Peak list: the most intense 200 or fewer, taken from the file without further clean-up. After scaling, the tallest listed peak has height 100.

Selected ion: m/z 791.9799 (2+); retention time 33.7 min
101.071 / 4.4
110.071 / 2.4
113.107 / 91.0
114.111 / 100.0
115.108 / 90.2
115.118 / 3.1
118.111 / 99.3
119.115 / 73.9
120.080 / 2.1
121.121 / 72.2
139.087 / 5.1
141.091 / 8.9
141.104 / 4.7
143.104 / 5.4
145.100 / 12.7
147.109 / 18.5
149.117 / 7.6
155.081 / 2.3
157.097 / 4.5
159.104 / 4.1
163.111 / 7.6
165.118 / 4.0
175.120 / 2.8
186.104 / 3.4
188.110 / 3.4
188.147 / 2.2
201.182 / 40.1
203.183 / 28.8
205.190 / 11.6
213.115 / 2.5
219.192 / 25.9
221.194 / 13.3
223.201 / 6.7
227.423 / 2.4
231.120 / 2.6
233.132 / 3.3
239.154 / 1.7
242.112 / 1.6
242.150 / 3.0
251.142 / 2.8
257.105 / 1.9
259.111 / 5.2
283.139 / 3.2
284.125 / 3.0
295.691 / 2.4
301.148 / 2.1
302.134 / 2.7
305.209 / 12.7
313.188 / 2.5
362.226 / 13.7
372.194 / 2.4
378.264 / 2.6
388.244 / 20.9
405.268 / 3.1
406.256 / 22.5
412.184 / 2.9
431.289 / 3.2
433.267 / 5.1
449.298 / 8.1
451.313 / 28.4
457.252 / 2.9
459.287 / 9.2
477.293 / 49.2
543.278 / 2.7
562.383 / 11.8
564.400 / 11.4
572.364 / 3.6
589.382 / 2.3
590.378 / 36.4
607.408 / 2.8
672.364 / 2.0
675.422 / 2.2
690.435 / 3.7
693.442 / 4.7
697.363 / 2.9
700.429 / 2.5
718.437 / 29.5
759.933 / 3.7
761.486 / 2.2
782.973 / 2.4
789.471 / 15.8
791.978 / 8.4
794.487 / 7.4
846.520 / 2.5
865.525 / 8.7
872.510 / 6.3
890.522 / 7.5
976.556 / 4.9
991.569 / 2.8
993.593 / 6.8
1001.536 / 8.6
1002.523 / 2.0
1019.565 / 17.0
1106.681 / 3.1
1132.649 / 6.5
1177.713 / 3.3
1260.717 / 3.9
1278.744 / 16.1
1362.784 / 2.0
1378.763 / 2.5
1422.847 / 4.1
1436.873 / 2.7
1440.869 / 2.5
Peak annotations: 451.313 -> y1 | 564.400 -> y2 | 693.442 -> y3 | 794.487 -> y4 | 865.525 -> y5 | 433.267 -> y5²⁺ | 993.593 -> y6 | 1106.681 -> y7 | 1177.713 -> y8 | 406.256 -> b1 | 477.293 -> b2 | 590.378 -> b3 | 718.437 -> b4 | 789.471 -> b5 | 890.522 -> b6 | 1019.565 -> b7 | 1132.649 -> b8 | 675.422 -> y3-H2O | 976.556 -> y6-NH3 | 459.287 -> b2-H2O | 572.364 -> b3-H2O | 700.429 -> b4-H2O | 872.510 -> b6-H2O | 1001.536 -> b7-H2O | 1002.523 -> b7-NH3 | 378.264 -> a1 | 449.298 -> a2 | 562.383 -> a3 | 991.569 -> a7 | 782.973 -> precursor-H2O²⁺ | 791.978 -> precursor²⁺ | 242.150 -> int(IQ) | 283.139 -> int(QAT-H2O) | 284.125 -> int(ATE-H2O) | 301.148 -> int(QAT) | 302.134 -> int(ATE) | 313.188 -> int(AIQ) | 101.071 -> immonium Q | 305.209 -> cleaved tag | 113.107 -> reporter ion | 114.111 -> reporter ion | 115.108 -> reporter ion | 115.118 -> reporter ion | 118.111 -> reporter ion | 119.115 -> reporter ion | 121.121 -> reporter ion
Shortlist: {"[iTRAQ8plex]-TAIQATEIK[iTRAQ8plex]": "99%"}
Molecular formula: C56[13C]14H123N17[15N]2O21
Mass error: -6.2 ppm
Source protein: Utrophin (UTRN, A0A452DQU9)
Protein positions: 699-707
Organism: Capra hircus
Observed mass: 1581.945 Da
Order not fixed by the main ion series: none

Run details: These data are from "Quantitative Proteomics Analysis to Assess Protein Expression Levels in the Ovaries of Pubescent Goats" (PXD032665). Sample organism: Capra hircus. Experimental condition: strain: Anhui white goat; material: ovary; itraq mix: prepubertal and pubertal ovaries. The digest was prepared with trypsin. MS instrument: Q Exactive HF.